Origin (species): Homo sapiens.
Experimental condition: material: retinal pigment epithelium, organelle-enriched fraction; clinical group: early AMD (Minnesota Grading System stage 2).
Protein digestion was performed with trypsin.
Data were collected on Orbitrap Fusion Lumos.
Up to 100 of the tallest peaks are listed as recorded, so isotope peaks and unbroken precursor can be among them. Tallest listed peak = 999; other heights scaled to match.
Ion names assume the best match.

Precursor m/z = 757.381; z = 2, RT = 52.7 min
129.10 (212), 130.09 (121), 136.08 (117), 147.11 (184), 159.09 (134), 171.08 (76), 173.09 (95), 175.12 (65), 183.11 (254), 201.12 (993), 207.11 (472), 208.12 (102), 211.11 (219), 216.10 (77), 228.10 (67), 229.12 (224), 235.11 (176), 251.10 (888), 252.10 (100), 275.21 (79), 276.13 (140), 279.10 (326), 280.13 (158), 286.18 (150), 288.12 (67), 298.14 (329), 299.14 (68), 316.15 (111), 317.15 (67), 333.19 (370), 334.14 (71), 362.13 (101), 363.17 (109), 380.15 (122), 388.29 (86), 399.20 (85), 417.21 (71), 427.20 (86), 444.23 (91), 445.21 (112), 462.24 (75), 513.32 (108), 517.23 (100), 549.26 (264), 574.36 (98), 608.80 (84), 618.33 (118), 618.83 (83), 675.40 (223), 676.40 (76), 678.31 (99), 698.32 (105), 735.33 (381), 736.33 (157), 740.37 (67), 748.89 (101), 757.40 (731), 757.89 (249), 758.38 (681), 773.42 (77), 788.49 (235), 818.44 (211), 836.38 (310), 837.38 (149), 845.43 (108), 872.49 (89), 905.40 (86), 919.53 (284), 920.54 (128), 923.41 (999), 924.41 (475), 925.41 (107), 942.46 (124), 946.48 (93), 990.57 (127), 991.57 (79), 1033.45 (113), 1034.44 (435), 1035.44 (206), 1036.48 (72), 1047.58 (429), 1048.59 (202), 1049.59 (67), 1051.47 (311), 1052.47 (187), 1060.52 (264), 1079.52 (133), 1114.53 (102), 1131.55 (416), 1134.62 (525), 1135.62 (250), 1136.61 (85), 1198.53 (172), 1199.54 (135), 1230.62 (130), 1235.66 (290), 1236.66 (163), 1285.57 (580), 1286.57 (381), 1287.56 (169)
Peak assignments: y1 +K at 147.11, y2 +K at 275.21, y3 +L at 388.29, y5 +GE at 574.36, y6 +T at 675.40, y7 +L at 788.49, y8 +M at 919.53, y9 +A at 990.57, y10 +G at 1047.58, y11 +S at 1134.62, y12 +T at 1235.66, y12^2+ at 618.33, b2 +DY at 279.10, b3 +T at 380.15, y1-H2O at 129.10, y1-NH3 at 130.09, b3-H2O at 362.13, a2 at 251.10, internal SGA at 216.10, internal TGE at 288.12, internal TSGA at 317.15, internal AMLT at 417.21, imm Y at 136.08, a2 13C at 252.10, y12^2+ 13C at 618.83, y6 13C at 676.40, y8 13C at 920.54, y9 13C at 991.57, y10 13C at 1048.59, y10 13C2 at 1049.59, y11 13C at 1135.62, y12 13C at 1236.66
Match: DYTSGAMLTGELKK
How sure: high, 99%
Chemical formula: C65H108N16O23S
Theoretical neutral mass: 1512.7494 Da
Protein match: Tryptophan--tRNA ligase, cytoplasmic (WARS1, P23381)
Residues: 419-432
Taxon: Homo sapiens
Observed mass: 1512.747 Da
Order not fixed by the main ion series: D1-Y2, G10-E11